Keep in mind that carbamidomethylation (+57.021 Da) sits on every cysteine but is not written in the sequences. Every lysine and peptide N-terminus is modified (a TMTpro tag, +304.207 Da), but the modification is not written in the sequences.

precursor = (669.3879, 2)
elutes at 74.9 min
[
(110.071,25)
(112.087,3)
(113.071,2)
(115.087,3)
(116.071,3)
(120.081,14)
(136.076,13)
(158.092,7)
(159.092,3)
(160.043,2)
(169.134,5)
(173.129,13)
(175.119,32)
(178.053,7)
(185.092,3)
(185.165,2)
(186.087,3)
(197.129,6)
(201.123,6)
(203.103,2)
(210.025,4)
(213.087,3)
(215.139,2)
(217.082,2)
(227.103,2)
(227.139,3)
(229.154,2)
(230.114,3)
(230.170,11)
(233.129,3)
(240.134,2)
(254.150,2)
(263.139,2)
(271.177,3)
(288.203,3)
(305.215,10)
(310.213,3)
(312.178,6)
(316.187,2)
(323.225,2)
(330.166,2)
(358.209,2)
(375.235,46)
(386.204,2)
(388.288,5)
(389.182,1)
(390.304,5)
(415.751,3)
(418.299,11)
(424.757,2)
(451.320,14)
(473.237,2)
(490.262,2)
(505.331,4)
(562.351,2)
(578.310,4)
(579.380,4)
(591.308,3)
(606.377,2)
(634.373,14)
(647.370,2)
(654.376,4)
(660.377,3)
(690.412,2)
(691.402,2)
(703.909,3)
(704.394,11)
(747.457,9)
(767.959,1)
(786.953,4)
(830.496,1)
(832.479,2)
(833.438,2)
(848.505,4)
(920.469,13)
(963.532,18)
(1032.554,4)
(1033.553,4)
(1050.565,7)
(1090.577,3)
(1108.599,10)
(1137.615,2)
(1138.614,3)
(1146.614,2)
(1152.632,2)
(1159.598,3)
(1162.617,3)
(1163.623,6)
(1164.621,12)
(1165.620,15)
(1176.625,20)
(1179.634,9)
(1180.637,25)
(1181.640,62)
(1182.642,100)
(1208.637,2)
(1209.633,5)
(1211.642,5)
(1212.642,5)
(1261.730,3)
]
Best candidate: LSELTDSLR
Est. probability: 90%
Alternatives: nothing close
Mass error: +6.7 ppm; Share of listed intensity explained: 31%; Backbone bonds with an ion: 8 of 8; Residues the ladder does not order: none
Peak identities:
y3	375.235
y1	175.119
b6	963.532
b3	634.373
y8	920.469
y6	704.394
b1	418.299
whole tag	305.215
b4	747.457
b7	1050.565
y1-NH3	158.092
a1	390.304
b7-H2O isotope	1033.553
b7-H2O	1032.554
b5	848.505
b2	505.331
immonium R-NH3	112.087
precursor-H2O^2+	660.377
y2-NH3	271.177
y2	288.203
y5	591.308
y3-NH3	358.209
y4	490.262
y7	833.438
y4-NH3	473.237
SEL internal	330.166
a3	606.377
b5-H2O	830.496

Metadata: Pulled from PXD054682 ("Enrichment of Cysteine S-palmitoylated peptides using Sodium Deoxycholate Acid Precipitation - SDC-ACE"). Organisms in this study: Acyrthosiphon pisum and Mus musculus. Recorded for this sample: material: tissue membrane protein fraction (pooled TMT mix of six tissues); tmt channels: kidney, heart, brain, liver, brown adipose tissue, white adipose tissue (2 replicates each), tissue mixture; extract: SDC-ACE enriched de-palmitoylated peptides; method: TMTpro labelling, high pH RP fractionation, Orbitrap Exploris 480, HCD; fraction: high pH fraction 04. Digestion protease: trypsin. Frag. method: HCD.